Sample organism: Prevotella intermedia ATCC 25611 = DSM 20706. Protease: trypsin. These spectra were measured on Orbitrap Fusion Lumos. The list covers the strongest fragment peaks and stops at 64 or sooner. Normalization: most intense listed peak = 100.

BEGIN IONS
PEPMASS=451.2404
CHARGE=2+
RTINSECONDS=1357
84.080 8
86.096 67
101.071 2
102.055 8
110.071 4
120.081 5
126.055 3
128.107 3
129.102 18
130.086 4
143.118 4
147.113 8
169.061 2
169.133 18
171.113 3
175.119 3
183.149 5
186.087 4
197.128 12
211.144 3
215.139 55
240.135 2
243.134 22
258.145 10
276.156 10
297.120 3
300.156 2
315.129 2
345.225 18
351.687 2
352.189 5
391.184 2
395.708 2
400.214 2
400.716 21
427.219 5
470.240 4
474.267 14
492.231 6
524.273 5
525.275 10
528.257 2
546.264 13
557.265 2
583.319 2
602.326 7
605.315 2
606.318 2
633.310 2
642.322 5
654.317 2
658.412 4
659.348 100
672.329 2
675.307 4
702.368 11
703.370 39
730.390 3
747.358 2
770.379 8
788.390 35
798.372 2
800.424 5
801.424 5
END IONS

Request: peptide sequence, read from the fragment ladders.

Precursor neutral mass is 900.466 Da (m/z 451.2404, charge state 2+).

y fragments, read from the C-terminus, starting with one water and one proton (19.018):
y? 345.225: +326.207 = a gap, left open
y? 474.267: +129.042 = E
y? 602.326: +128.059 = Q
y? 659.348: +57.022 = G
y? 788.390: +129.042 = E
Difference between MH+ and the last y ion: 113.08 = L/I

b series read N-terminus first; origin at a proton (1.007):
b2 243.134: +242.127 = a gap (could be E + L/I, or K + N, in either order)
b3 300.156: +57.022 = G
b? 770.379: +470.223 = a gap, left open
Going from the last b ion to the whole peptide (MH+ minus water): 113.08 = L/I

From b 770.379, y 345.225 and the neutral mass: 213.12 = a gap (could be G + R, or N + V, in either order)

What the steps support is LEGQE{213.12}L; they leave the rest open. Any L could be I.

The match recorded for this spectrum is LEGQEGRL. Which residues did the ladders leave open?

GR accounts for the 213.12 gap (calc. 213.123).
Whole peptide: calculated 900.466 Da, measured 900.466.

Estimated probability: 99%
What each peak is: 86.096 Imm-L/I | 101.071 Imm-Q | 102.055 Imm-E | 186.087 int. GQ | 215.139 a2 | 243.134 b2 | 297.120 int. EGQ-H2O | 300.156 b3 | 315.129 int. EGQ | 345.225 y3 | 474.267 y4 | 602.326 y5 | 642.322 y6-NH3 | 659.348 y6 | 770.379 b7 | 788.390 y7